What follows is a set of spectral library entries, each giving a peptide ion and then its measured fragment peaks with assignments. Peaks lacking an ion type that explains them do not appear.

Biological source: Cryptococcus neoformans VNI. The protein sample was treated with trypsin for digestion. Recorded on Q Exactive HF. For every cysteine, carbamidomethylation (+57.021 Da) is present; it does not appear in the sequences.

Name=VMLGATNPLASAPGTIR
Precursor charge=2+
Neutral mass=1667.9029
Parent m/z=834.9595
           peak_mz  RelativeIntensity         Annotation
           982.563                 13              y(10)
           826.450                  7    precursor-NH3²⁺
           772.429                 16               y(8)
           719.902                 11            y(15)²⁺
           701.394                 48               y(7)
           687.347                 19               b(7)
           669.341                 10           b(7)-H2O
           614.363                 34               y(6)
           573.305                  9               b(6)
           555.294                 20           b(6)-H2O
           543.324                100               y(5)
           472.258                 23               b(5)
           446.269                  9               y(4)
           444.263                 12               a(5)
           401.220                 11               b(4)
           373.190                 20          int(MLGA)
           344.199                  9               b(3)
           325.186                  9           int(NPL)
           302.152                  6           int(MLG)
           288.202                 11               y(2)
           242.150                 16           int(LGA)
           231.116                 70               b(2)
           216.097                  6            int(TN)
           203.121                 34               a(2)
           175.119                 21               y(1)
           104.053                  6             imm(M)
            86.097                 37           imm(L/I)
            72.081                 24             imm(V)
            70.066                 11             imm(P)
Probability: 99%

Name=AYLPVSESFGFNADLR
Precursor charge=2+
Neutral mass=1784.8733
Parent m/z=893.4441
           peak_mz  RelativeIntensity         Annotation
           792.399                  7               y(7)
           776.388                  6            y(14)²⁺
           719.853                 32            y(13)²⁺
           588.310                  9               y(5)
           445.244                  6               b(4)
           413.202                  4          int(PVSE)
           403.230                  5               y(3)
           348.191                 25               b(3)
           310.212                  5           int(LPV)
           300.155                  7           int(ADL)
           288.202                 28               y(2)
           284.160                 11           int(PVS)
           262.118                  6            int(FN)
           235.107                100               b(2)
           229.118                  4            int(DL)
           211.144                  5            int(LP)
           207.113                 22               a(2)
           201.123                  6         int(DL-CO)
           197.128                 24            int(PV)
           183.149                  4         int(LP-CO)
           175.119                 10               y(1)
           169.133                 29         int(PV-CO)
           136.076                 10             imm(Y)
           120.081                 13             imm(F)
            86.097                 74           imm(L/I)
            84.045                  6         imm(E-H2O)
            72.081                 20             imm(V)
            70.066                 23             imm(P)
Probability: 99%

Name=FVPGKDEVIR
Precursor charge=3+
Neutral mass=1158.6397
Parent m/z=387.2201
           peak_mz  RelativeIntensity         Annotation
           816.457                  6               y(7)
           631.340                 16               y(5)
           527.243                  3         int(PGKDE)
           516.313                 10               y(4)
           457.259                 57             y(8)²⁺
           428.215                  4         b(8)-NH3²⁺
           408.732                 10             y(7)²⁺
           380.220                  4             y(6)²⁺
           288.203                  8               y(2)
           283.177                  3           int(PGK)
           247.144                 20               b(2)
           229.118                  3            int(EV)
           219.149                 94               a(2)
           201.123                 13         int(EV-CO)
           186.124                 10            int(GK)
           175.119                 12               y(1)
           155.081                  7            int(PG)
           127.087                  3         int(PG-CO)
           120.081                100             imm(F)
            86.097                 75           imm(L/I)
            84.081                 18         imm(K-NH3)
            72.081                 43             imm(V)
            70.066                 67             imm(P)
Probability: 99%

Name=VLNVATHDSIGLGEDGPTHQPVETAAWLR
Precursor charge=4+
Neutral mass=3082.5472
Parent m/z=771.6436
           peak_mz  RelativeIntensity         Annotation
           846.446                  3               y(7)
           782.405                  2          y(14)²⁺+i
           781.904                  2            y(14)²⁺
           717.401                  5               y(6)
           616.355                  6               y(5)
           610.833                  3            b(12)²⁺
           554.292                  4            b(11)²⁺
           545.318                 12               y(4)
           474.282                  5               y(3)
           469.243                  2             b(9)²⁺
           464.227                  2          int(PTHQ)
           426.269                  2               b(4)
           398.276                  4               a(4)
           357.176                  2          int(GLGE)
           327.202                 15               b(3)
           288.203                  4               y(2)
           228.134                  7            int(LN)
           214.119                  4            int(NV)
           213.160                 31               b(2)
           201.123                  2            int(SI)
           200.139                  2         int(LN-CO)
           199.107                  2            int(PT)
           197.128                  2            int(PV)
           187.071                  6            int(GE)
           186.123                  4         int(NV-CO)
           185.165                 56               a(2)
           183.113                  2        int(SI-H2O)
           175.119                  5               y(1)
           173.092                  4            int(AT)
           171.113                  5            int(VA)
           169.134                  3         int(PV-CO)
           159.092                  3             imm(W)
           159.076                  2         int(GE-CO)
           143.118                  8         int(VA-CO)
           102.055                  5             imm(E)
           101.071                  3             imm(Q)
            87.056                 13             imm(N)
            86.097                100           imm(L/I)
            84.045                  2         imm(E-H2O)
            74.061                  3             imm(T)
            72.081                 53             imm(V)
            70.066                 14             imm(P)
Probability: 99%

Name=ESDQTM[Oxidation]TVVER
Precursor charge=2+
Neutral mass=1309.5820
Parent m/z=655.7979
           peak_mz  RelativeIntensity         Annotation
           750.381                 12               y(6)
           603.346                 39               y(5)
           543.207                 15           b(5)-H2O
           502.298                 36               y(4)
           442.157                 25           b(4)-H2O
           403.230                100               y(3)
           331.126                 20           int(SDQ)
           314.100                 18           b(3)-H2O
           304.161                 58               y(2)
           217.082                 13               b(2)
           175.119                 31               y(1)
           101.072                 14             imm(Q)
            88.040                 12             imm(D)
Probability: 99%

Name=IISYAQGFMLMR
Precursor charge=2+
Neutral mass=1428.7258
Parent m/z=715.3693
           peak_mz  RelativeIntensity         Annotation
          1203.560                  2              y(10)
           953.468                  2               y(8)
           882.429                  3               y(7)
           754.373                  9               y(6)
           697.353                  2               y(5)
           550.285                  6               y(4)
           548.306                  2               b(5)
           459.260                  4           b(4)-H2O
           450.198                  1          int(SYAQ)
           435.223                  7          int(ISYA)
           419.242                  4               y(3)
           363.165                  1           int(YAQ)
           322.139                  5           int(SYA)
           314.207                 10               b(3)
           306.159                  3               y(2)
           296.196                  8           b(3)-H2O
           251.102                  7            int(SY)
           235.107                  1            int(YA)
           227.175                 35               b(2)
           223.108                 10         int(SY-CO)
           201.123                  8            int(IS)
           200.103                  2            int(AQ)
           199.180                 77               a(2)
           175.119                  8               y(1)
           173.128                  2         int(IS-CO)
           136.076                  8             imm(Y)
           120.081                  8             imm(F)
           104.053                  3             imm(M)
           101.071                  3             imm(Q)
            86.097                100           imm(L/I)
            84.045                  2         imm(Q-NH3)
            60.045                  3             imm(S)
Probability: 99%